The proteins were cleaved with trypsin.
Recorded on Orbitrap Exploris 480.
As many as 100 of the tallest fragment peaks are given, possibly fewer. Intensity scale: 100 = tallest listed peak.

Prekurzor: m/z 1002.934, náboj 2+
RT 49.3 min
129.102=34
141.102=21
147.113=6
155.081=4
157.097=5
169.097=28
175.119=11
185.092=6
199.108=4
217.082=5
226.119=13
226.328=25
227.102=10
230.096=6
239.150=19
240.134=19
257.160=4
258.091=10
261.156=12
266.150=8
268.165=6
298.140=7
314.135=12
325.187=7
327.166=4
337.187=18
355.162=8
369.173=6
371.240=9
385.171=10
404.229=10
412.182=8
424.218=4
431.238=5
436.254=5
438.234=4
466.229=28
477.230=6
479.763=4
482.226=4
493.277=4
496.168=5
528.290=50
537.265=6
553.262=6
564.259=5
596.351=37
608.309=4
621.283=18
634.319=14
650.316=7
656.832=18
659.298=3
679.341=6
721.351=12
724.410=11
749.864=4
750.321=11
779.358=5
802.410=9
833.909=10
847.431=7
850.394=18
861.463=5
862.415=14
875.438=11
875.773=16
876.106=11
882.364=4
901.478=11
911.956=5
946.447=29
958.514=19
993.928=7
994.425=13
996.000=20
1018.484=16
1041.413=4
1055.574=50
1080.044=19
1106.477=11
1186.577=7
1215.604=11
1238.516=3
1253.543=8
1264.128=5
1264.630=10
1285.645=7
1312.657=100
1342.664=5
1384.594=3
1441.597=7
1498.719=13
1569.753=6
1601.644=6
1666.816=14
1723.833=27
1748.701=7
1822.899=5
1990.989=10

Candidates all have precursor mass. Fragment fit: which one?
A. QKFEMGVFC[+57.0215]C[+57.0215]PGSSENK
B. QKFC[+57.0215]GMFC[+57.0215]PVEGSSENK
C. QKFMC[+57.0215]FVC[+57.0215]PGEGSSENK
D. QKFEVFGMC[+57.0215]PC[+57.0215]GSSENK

Option B, QKFC[+57.0215]GMFC[+57.0215]PVEGSSENK. Counting the matched b and y ions gives 11 for A, 15 for B, 12 for C and 11 for D.

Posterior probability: 0.99
Identified fragments: y1 (147.113) | y2 (261.156) | y4 (477.230) | y7 (750.321) | y9 (946.447) | y10 (1106.477) | y11 (1253.543) | y14 (1601.644) | y15 (1748.701) | b2 (257.160) | b3 (404.229) | b4 (564.259) | b5 (621.283) | b11 (1384.594) | b12 (1441.597) | y1-H2O (129.102) | b2-H2O (239.150) | b2-NH3 (240.134) | b7-NH3 (882.364) | b8-H2O (1041.413) | b10-NH3 (1238.516) | prec-H2O++ (993.928) | prec-NH3++ (994.425)